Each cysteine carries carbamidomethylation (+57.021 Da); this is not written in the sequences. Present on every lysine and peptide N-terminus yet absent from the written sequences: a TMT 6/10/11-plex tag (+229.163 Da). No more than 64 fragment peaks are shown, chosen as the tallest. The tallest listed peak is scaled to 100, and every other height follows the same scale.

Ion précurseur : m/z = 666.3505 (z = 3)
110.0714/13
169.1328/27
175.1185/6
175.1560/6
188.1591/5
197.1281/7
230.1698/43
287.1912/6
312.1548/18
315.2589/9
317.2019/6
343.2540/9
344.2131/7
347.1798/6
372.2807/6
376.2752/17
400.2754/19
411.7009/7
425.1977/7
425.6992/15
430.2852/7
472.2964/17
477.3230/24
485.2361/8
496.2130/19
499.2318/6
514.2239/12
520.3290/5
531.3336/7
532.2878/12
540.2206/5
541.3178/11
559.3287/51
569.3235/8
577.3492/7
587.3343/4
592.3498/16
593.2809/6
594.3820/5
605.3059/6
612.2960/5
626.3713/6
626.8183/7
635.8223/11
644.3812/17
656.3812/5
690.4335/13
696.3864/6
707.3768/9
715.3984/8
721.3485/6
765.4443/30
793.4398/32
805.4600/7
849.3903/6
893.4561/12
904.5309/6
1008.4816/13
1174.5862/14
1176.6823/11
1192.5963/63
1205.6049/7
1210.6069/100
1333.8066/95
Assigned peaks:
y1 +K	376.2752
y2 +T	477.3230
y3 +D	592.3498
y4 +D	707.3768
y5 +W	893.4561
y6 +D	1008.4816
b1 +I	343.2540
b2 +E	472.2964
b3 +S	559.3287
b4 +P	656.3812
b5 +H	793.4398
b3-H2O	541.3178
a1	315.2589
a3	531.3336
a5	765.4443
internal PVD	312.1548
Imm-H	110.0714
tag ion	230.1698
ID: IESPHPVDWDDTK [firm, 99%]
Monoisotopic mass: 1996.0308 Da
Matched intensity: 35%
Source protein: ATP-dependent DNA/RNA helicase DHX36 (Dhx36, Q8VHK9)
Observed mass: 1996.030 Da

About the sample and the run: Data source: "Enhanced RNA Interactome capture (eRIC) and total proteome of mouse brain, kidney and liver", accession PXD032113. Sample species: Mus musculus. Conditions of this sample: strain: C57BL/6J; genotype: wild type. Peptides were generated by digestion with trypsin. Instrument: Orbitrap Fusion Lumos.